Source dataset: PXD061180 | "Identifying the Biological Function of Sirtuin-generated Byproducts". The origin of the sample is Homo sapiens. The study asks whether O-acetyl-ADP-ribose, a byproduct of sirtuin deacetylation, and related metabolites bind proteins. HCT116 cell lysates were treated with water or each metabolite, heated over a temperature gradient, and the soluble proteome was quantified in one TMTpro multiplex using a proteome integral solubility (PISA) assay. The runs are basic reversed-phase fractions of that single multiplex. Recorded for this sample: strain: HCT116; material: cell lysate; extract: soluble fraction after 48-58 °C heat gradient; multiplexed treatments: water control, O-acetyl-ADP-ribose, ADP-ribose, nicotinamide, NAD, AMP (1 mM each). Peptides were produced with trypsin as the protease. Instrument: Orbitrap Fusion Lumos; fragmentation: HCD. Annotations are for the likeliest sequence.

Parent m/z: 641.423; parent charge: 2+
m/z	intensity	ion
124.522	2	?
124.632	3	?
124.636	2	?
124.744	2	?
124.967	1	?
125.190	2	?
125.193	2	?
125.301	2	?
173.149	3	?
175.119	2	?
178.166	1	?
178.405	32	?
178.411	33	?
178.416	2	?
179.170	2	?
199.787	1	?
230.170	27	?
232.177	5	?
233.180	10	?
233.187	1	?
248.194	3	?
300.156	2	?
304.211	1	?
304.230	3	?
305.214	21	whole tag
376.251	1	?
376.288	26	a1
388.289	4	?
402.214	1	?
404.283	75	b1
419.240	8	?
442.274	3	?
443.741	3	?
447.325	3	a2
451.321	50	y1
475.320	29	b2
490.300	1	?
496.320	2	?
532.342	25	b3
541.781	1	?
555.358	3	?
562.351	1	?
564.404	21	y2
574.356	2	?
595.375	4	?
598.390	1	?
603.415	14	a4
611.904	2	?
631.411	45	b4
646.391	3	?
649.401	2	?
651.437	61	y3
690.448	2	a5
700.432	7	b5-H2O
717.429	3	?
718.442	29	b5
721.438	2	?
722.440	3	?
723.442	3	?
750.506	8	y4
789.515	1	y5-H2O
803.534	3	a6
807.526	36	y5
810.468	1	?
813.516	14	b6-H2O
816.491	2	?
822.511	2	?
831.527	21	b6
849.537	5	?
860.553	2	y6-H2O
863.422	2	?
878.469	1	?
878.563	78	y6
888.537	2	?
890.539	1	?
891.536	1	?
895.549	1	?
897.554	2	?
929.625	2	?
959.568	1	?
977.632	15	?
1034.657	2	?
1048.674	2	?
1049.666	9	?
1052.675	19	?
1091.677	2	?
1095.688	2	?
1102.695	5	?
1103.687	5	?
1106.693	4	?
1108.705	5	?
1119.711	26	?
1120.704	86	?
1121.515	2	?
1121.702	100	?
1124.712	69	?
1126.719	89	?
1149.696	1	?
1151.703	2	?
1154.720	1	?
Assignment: (+304.21)-VAGVSLK(+304.21)
Confidence in the match: high
PTMs: a TMTpro tag on the N-terminus and a TMTpro tag on K7 | Explained intensity: 46% | Bonds covered: 6 of 6 | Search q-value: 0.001 | Protein's organism: Homo sapiens | Measured neutral mass: 1280.831 Da | Specificity: one end was not made by the enzyme